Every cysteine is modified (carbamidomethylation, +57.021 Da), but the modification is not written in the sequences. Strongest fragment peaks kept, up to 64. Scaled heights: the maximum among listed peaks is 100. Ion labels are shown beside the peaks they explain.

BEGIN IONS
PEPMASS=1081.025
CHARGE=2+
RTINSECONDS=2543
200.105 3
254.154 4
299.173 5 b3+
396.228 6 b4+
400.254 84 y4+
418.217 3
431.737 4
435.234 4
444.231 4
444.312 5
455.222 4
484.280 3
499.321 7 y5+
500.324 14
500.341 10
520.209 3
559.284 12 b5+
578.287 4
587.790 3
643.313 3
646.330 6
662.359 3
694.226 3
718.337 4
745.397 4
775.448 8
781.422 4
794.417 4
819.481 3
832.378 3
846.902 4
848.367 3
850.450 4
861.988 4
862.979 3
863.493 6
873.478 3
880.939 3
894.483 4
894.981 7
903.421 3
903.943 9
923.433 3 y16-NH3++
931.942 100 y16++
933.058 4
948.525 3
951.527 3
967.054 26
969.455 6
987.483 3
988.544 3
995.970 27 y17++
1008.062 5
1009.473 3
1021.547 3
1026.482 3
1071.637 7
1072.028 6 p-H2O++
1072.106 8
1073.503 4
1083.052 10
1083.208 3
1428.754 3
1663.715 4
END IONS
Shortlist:
* VAQPYSSYEDFDFIVPVGK [probable, 90%]
Modifications: none; Chemical formula: C102H145N21O31; Precursor neutral mass: 2160.035 Da; Order taken from the database: V1-A2, S6-I14, P16-K19

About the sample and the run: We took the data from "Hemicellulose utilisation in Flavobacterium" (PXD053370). Sample source (organism): Flavobacterium sp. F52. Whole-cell proteomics of Flavobacterium strains grown on xyloglucan versus glucose as sole carbon source to identify the machinery for xyloglucan utilisation. Triplicate cultures were compared by label-free quantification, revealing an induced polysaccharide utilisation locus (XyGUL). Experimental condition: material: whole cells; medium: minimal A medium with glucose. The peptides come from proteins digested with trypsin. The experiment used Orbitrap Fusion as its mass spectrometer.